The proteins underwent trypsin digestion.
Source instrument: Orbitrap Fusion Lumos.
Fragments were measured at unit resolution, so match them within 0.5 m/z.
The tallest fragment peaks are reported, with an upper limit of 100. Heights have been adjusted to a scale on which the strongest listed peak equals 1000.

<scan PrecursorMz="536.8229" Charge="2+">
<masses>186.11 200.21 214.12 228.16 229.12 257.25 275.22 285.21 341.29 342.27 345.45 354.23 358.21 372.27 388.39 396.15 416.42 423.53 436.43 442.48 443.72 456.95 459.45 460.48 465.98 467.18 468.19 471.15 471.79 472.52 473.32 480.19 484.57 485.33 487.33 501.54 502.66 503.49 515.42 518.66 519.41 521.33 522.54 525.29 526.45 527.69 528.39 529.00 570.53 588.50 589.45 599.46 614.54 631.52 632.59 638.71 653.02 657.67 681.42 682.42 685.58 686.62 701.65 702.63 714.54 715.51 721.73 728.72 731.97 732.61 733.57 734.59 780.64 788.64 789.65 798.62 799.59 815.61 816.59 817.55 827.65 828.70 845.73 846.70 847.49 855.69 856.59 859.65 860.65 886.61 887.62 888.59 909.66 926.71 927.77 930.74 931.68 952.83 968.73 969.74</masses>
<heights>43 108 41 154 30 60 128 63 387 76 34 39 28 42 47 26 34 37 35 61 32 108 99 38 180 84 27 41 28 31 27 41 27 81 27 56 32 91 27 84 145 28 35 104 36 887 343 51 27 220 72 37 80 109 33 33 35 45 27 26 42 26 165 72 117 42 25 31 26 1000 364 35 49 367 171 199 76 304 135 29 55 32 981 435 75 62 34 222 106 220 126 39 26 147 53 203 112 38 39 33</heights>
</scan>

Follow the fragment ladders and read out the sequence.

The precursor has m/z 536.8229 and charge 2+, which gives a neutral mass of 1071.631 Da.

y ions in order from the C-terminus, measured from water plus a proton (19.018):
y? 345.45: +326.43 = a gap consistent with Y + Y
y? 416.42: +70.97 = A
y? 503.49: +87.07 = S
y? 631.52: +128.03 = K/Q
y? 732.61: +101.09 = T
y? 845.73: +113.12 = L/I
Spacing between the final y ion and MH+: 226.91 = tentatively A + R, or K/Q + V, or L/I + N, order unknown

b ladder, starting at 1.007 for a proton, read from the N-terminus:
b2 228.16: +227.15 = tentatively A + R, or K/Q + V, or L/I + N, order unknown
b3 341.29: +113.13 = L/I
b4 442.48: +101.19 = T
b5 570.53: +128.05 = K/Q
b? 926.71: +356.18 = an unresolved gap
From: last b ion; to: whole peptide (MH+ - H2O); difference: 127.92 = K/Q

b 926.71 plus y 345.45 differs from the neutral mass plus two protons by 198.51 = tentatively P + T, or V + V, order unknown

Putting the steps together: {227.15}LT(K/Q)SA{198.51}(K/Q). This is not a full sequence. I and L are not distinguished.

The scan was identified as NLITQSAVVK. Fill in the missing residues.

NL weighs 227.127, for the gap of 227.15.
VV weighs 198.137, for the gap of 198.51.
The peptide's calculated mass is 1071.629 Da.

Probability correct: 0.99
Ion assignments:
a2	200.21
b2	228.16
b3	341.29
y3	345.45
y4	416.42
b4	442.48
y5	503.49
prec-H2O(2+)	527.69
b5	570.53
y6-NH3	614.54
y6	631.52
y6 isotope	632.59
y7-H2O	714.54
y7	732.61
y7 isotope	733.57
y8	845.73
y8 isotope	846.70
b9-NH3	909.66
b9	926.71
b9 isotope	927.77